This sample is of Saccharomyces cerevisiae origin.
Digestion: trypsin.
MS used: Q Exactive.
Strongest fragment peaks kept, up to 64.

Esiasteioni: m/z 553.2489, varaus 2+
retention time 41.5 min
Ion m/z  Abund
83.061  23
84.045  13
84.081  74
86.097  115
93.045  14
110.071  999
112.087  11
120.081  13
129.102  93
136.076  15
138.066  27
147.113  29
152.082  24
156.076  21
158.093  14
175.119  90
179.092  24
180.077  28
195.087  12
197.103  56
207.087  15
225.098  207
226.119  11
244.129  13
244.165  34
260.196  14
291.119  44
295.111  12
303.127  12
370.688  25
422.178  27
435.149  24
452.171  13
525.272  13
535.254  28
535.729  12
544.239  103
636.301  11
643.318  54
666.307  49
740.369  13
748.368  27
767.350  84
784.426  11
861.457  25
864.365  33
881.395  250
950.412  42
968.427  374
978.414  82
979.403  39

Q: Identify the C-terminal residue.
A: It is arginine (R).

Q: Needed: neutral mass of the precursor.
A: M = (m/z − 1.00728) × 2 = 1104.483 Da.

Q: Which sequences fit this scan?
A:
1) HSNTLTC(mmts)QR, probability 99%

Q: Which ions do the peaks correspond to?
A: 175.12 y1; 452.17 y3; 666.31 y5; 767.35 y6; 881.40 y7; 968.43 y8; 225.10 b2; 158.09 y1-NH3; 435.15 y3-NH3; 864.37 y7-NH3; 950.41 y8-H2O; 207.09 b2-H2O; 422.18 b4-H2O; 535.25 b5-H2O; 636.30 b6-H2O; 197.10 a2; 544.24 precursor-H2O²⁺; 303.13 internal SNT; 84.05 immonium Q-NH3; 86.10 immonium L/I; 110.07 immonium H; 112.09 immonium R-NH3

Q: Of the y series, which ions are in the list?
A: y1, y3, y5, y6, y7 and y8.

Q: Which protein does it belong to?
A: Transcriptional regulator MET31 (MET31, Q03081), residues 141 to 149.

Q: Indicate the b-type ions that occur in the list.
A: b2.

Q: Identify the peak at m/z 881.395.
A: The signal at m/z 881.395 is annotated y7: the last 7 residues (NTLTCQR), charge 1+.